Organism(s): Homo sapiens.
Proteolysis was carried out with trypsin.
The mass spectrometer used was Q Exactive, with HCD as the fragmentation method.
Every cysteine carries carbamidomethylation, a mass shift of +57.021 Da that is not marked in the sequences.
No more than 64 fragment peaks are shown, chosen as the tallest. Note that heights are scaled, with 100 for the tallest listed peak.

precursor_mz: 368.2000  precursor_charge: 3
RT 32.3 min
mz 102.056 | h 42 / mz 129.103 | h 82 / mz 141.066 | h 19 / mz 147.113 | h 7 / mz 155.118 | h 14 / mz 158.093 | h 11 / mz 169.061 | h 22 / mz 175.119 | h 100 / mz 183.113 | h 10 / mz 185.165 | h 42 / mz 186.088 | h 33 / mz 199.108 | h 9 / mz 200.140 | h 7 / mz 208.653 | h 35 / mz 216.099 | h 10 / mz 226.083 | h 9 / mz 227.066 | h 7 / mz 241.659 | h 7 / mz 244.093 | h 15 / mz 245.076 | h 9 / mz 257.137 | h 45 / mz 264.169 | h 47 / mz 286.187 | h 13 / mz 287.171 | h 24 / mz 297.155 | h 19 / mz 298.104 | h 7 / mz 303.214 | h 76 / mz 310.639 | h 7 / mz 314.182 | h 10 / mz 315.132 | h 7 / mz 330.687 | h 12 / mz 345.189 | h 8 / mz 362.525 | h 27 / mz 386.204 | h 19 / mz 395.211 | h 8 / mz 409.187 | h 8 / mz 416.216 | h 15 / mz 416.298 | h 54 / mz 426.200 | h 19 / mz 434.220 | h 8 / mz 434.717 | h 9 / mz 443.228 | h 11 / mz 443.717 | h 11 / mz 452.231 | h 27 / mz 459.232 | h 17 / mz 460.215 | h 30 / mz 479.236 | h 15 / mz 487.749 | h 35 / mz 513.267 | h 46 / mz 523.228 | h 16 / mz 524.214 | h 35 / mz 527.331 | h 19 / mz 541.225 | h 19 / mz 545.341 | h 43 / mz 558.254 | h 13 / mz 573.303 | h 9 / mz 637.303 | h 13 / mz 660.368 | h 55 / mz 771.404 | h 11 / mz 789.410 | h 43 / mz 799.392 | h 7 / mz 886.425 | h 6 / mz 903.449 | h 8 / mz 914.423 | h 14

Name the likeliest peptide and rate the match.
KANEDELKR 99%

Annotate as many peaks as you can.
immonium E = 102.056, y_1-NH3 = 158.093, y_1 = 175.119, b_2-NH3 = 183.113, internal AN = 186.088, b_2 = 200.140, y_3²⁺ = 208.653, internal NE-CO = 216.099, internal NE-H2O = 226.083, internal ED-H2O = 227.066, internal NE = 244.093, internal ED = 245.076, y_4-H2O²⁺ = 264.169, a_3 = 286.187, b_3-NH3 = 297.155, y_2 = 303.214, b_3 = 314.182, internal ANE = 315.132, y_5²⁺ = 330.687, precursor-NH3³⁺ = 362.525, y_6-H2O²⁺ = 386.204, y_6²⁺ = 395.211, y_3 = 416.298, b_4-NH3 = 426.200, b_4 = 443.228, y_7-NH3²⁺ = 443.717, y_7²⁺ = 452.231, y_8-NH3²⁺ = 479.236, y_8²⁺ = 487.749, y_4-H2O = 527.331, b_5-NH3 = 541.225, y_4 = 545.341, b_5 = 558.254, y_5 = 660.368, y_6-H2O = 771.404, y_6 = 789.410, y_7-NH3 = 886.425, y_7 = 903.449

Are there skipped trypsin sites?
n = 2; after K1 and K8.

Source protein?
26S proteasome non-ATPase regulatory subunit 6 (PSMD6, Q15008), residues 75 to 83.